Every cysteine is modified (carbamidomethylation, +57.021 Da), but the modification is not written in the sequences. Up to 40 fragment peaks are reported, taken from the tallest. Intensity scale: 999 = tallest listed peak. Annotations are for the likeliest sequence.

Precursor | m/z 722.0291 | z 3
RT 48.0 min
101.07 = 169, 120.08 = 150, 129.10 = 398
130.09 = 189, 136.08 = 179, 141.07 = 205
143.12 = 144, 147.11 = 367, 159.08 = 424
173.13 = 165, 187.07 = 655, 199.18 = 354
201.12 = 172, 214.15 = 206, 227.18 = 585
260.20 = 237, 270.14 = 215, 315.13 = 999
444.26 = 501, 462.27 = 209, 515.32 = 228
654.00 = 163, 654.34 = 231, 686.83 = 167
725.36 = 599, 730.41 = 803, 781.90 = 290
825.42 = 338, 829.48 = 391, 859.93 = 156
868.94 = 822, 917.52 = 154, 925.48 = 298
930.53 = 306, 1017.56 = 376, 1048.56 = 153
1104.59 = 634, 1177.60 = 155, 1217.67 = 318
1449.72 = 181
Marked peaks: 147.11: y1 +K; 260.20: y2 +L; 462.27: y3 +W(ox); 917.52: y7; 1048.56: y8 +M; 1177.60: y9 +E; 1449.72: y12 +GSQ; 725.36: y12^2; 781.90: y13^2 +I; 825.42: y14^2 +S; 868.94: y15^2 +S; 925.48: y16^2 +I; 187.07: b2 +GE; 315.13: b3 +Q; 129.10: y1-H2O; 130.09: y1-NH3; 444.26: y3-H2O; 859.93: y15-H2O^2; 159.08: a2; 173.13: internal IS-CO; 201.12: internal IS; 101.07: imm. Q
Proposed sequence: GEQISSIGSQEMNNKVW(ox)LK
Match confidence: 70%
Runners-up: GEQISSIGSQEM(ox)NNKVWLK (30%)
Taxon: Sulfurospirillum multivorans

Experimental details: Organisms in this study: Sulfurospirillum multivorans and Sulfurospirillum cavolei NBRC 109482. The sample: material: cells; extract: crude extract, short SDS gel cleanup. The protease used was trypsin. The mass spectrometer used was Orbitrap Fusion, with HCD as the fragmentation method.